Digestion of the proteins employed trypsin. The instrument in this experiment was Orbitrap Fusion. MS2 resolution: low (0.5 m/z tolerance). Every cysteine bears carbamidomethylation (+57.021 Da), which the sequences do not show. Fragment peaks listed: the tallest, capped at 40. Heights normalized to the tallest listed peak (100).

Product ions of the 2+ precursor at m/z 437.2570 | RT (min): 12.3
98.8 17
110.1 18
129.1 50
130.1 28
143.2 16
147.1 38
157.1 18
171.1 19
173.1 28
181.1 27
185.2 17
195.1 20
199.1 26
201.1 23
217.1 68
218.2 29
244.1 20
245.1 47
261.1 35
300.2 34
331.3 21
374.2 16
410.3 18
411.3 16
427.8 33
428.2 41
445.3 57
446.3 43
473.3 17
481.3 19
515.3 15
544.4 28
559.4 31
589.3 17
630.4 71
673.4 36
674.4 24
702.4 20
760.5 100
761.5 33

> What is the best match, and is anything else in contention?
1. ISAENIVK | 99%

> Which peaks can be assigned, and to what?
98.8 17 none
110.1 18 none
129.1 50 y1-H2O+
130.1 28 none
143.2 16 none
147.1 38 y1+
157.1 18 none
171.1 19 none
173.1 28 a2+
181.1 27 none
185.2 17 none
195.1 20 none
199.1 26 none
201.1 23 b2+
217.1 68 none
218.2 29 none
244.1 20 a3+
245.1 47 none
261.1 35 none
300.2 34 none
331.3 21 none
374.2 16 none
410.3 18 none
411.3 16 none
427.8 33 none
428.2 41 p-H2O++
445.3 57 none
446.3 43 none
473.3 17 y4+
481.3 19 none
515.3 15 b5+
544.4 28 none
559.4 31 none
589.3 17 none
630.4 71 none
673.4 36 y6+
674.4 24 none
702.4 20 none
760.5 100 y7+
761.5 33 y7+ M+1